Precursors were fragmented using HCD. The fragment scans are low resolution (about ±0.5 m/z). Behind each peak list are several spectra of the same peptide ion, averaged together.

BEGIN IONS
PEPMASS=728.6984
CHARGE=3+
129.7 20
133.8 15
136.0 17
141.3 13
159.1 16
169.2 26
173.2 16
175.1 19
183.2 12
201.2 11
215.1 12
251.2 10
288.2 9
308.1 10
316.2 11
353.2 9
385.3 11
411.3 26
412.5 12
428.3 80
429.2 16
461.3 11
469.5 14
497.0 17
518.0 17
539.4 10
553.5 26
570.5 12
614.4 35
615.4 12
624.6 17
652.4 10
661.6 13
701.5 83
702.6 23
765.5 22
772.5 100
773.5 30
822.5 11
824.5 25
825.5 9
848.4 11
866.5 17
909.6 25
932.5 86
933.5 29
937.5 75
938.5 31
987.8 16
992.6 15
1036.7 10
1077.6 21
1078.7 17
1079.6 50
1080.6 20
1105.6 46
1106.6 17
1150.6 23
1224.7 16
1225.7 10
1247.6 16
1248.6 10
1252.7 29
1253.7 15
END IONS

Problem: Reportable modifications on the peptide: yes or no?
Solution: Yes, list carbamidomethylation on C12.

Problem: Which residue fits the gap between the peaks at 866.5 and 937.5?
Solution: Observed difference: 71.0. Matching residue: alanine (A). Residue mass: 71.0.

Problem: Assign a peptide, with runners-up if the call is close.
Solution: LPWRPDTAPAFC(cam)ASWPGVR [very strong]

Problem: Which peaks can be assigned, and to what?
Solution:
y7+: 772.5
y8+: 932.5
y6+: 701.5
y4+: 428.3
b8+: 937.5
y9+: 1079.6
b10+: 1105.6
y5+: 614.4
b8+ iso1: 938.5
y7+ iso1: 773.5
y8+ iso1: 933.5
b11+: 1252.7
y4-NH3+: 411.3
b4+ or b10++: 553.5
a8+: 909.6
y6+ iso1: 702.6
y10+: 1150.6
b6+: 765.5
y9+ iso1: 1080.6
y1+: 175.1
b9++: 518.0
b7+: 866.5
b10+ iso1: 1106.6
y11++: 624.6
y17++: 987.8
y11+: 1247.6
y4+ iso1: 429.2
immonium W: 159.1
b11+ iso1: 1253.7
b8++: 469.5
y5+ iso1: 615.4
a2+: 183.2
y11+ iso1: 1248.6

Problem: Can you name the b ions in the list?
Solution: b6, b7, b8, b9, b10 and b11.

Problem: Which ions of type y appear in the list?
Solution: y1, y4, y5, y6, y7, y8, y9, y10, y11 and y17.